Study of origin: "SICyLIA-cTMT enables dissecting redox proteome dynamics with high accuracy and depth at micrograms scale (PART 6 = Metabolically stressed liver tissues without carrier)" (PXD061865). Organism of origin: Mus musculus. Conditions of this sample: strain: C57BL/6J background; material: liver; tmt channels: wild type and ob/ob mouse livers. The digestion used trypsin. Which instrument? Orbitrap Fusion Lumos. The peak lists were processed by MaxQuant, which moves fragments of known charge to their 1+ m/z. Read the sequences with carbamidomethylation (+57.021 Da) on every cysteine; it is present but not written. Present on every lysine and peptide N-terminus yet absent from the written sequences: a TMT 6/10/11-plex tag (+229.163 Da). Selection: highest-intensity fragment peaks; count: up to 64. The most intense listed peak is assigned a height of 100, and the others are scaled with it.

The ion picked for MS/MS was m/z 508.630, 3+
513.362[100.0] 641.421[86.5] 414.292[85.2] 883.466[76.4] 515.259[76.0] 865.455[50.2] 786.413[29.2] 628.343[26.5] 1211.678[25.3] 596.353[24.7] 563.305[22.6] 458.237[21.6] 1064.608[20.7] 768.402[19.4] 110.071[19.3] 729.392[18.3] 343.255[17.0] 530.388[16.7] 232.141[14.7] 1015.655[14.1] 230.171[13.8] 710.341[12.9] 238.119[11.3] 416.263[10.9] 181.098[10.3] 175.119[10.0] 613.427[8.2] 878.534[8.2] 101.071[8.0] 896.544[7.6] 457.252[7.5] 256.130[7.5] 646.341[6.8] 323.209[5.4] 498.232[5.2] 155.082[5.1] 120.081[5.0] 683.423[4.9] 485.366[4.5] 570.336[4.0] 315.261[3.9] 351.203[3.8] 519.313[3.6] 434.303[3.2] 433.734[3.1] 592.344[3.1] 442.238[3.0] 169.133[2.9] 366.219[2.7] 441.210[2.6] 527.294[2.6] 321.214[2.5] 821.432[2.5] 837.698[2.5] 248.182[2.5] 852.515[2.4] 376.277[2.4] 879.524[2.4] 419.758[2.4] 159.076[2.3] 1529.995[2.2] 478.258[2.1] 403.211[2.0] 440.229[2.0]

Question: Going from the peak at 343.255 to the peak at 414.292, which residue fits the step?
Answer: A difference of 71.037 is observed; it matches alanine (A), residue mass 71.037.

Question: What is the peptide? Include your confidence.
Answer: IAVQPGTLGPQ(deam)GR - confident

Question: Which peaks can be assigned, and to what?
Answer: [(101.07, "imm Q"), (155.08, "internal-PG"), (159.08, "internal-GT"), (175.12, "y1"), (181.10, "y3^2"), (230.17, "tag ion"), (232.14, "y2"), (238.12, "internal-PGT-18"), (256.13, "internal-PGT"), (315.26, "a1"), (343.26, "b1"), (414.29, "b2"), (440.23, "y4-18"), (441.21, "y4-17"), (442.24, "y9^2"), (458.24, "y4"), (485.37, "a3"), (498.23, "y5-17"), (513.36, "b3"), (515.26, "y5"), (613.43, "a4"), (628.34, "y6"), (641.42, "b4"), (729.39, "y7"), (768.40, "y8-18"), (786.41, "y8"), (865.46, "y9-18"), (878.53, "b7-18"), (879.52, "b7-17"), (883.47, "y9"), (896.54, "b7")]